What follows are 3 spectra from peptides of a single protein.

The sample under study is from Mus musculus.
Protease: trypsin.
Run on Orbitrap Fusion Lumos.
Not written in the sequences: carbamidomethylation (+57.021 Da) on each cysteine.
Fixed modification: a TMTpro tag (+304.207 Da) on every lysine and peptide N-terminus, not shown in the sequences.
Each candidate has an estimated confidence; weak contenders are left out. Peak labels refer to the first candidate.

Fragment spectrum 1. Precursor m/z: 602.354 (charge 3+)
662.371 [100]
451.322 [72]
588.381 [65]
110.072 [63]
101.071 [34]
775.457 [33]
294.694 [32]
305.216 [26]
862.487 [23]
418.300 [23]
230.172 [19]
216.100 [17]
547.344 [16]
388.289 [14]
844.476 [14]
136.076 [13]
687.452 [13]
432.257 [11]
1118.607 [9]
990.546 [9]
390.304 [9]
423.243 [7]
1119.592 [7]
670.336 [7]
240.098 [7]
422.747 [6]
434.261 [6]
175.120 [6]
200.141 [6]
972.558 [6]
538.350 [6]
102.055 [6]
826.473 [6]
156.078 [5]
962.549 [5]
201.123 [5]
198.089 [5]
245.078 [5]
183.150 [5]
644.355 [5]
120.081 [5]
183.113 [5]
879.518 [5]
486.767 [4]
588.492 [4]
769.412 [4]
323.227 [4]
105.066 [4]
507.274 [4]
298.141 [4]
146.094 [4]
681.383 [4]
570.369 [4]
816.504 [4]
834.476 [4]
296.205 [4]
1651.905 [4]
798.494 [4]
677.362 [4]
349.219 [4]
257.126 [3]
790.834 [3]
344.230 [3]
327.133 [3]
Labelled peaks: {"y1 +K": 451.322, "y2 +H": 588.381, "y2^2": 294.694, "y3 +V": 687.452, "y3^2": 344.230, "b1 +I": 418.300, "b2 +E": 547.344, "b3 +D": 662.371, "b4 +L": 775.457, "b5 +S": 862.487, "b6 +Q": 990.546, "b7 +Q": 1118.607, "y2-H2O": 570.369, "b3-H2O": 644.355, "b5-H2O": 844.476, "a1": 390.304, "a6": 962.549, "int(LS-H2O)": 183.113, "int(SQ-H2O)": 198.089, "int(LS)": 201.123, "int(SQ)": 216.100, "int(ED)": 245.078, "int(QQ)": 257.126, "Q immonium": 101.071, "E immonium": 102.055, "H immonium": 110.072, "cleaved tag": 305.216}
Peptide: IEDLSQQVHK (0.99)

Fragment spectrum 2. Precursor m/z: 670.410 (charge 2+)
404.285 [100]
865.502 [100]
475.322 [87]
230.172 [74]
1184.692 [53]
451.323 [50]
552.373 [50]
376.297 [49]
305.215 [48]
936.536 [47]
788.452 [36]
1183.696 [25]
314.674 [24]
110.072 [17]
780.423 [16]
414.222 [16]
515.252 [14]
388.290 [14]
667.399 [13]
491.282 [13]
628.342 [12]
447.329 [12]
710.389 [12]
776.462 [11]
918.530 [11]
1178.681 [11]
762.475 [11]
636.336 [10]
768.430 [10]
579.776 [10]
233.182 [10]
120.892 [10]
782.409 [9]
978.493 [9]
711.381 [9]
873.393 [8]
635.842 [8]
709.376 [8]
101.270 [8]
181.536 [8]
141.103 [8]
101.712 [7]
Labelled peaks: {"y1 +K": 451.323, "y2 +T": 552.373, "y3 +D": 667.399, "y5 +PT": 865.502, "y6 +A": 936.536, "b1 +V": 404.285, "b2 +A": 475.322, "b5 +PTD": 788.452, "y6-H2O": 918.530, "a2": 447.329, "cleaved tag": 305.215}
Peptide: VAPTDTK (0.99)

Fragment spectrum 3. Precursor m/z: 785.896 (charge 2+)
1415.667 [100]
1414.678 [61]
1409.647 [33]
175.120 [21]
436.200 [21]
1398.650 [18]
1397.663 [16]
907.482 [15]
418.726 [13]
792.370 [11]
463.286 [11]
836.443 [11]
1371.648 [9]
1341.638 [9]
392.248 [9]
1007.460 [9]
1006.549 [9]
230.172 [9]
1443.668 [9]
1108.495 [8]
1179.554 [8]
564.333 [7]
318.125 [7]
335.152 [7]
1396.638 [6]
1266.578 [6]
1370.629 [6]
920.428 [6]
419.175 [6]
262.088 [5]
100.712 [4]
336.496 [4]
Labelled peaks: {"y1 +R": 175.120, "y2 +C": 335.152, "y3 +T": 436.200, "y7": 792.370, "y8 +Q": 920.428, "y9 +S": 1007.460, "y11 +AT": 1179.554, "b1 +S": 392.248, "b2 +A": 463.286, "b3 +T": 564.333, "b6 +SQG": 836.443, "b7 +A": 907.482, "b8 +V": 1006.549, "y2-NH3": 318.125, "y3-NH3": 419.175}
Peptide: SATSQGAVETCR (0.99)

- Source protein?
  NAC-alpha domain-containing protein 1 (Nacad, Q5SWP3).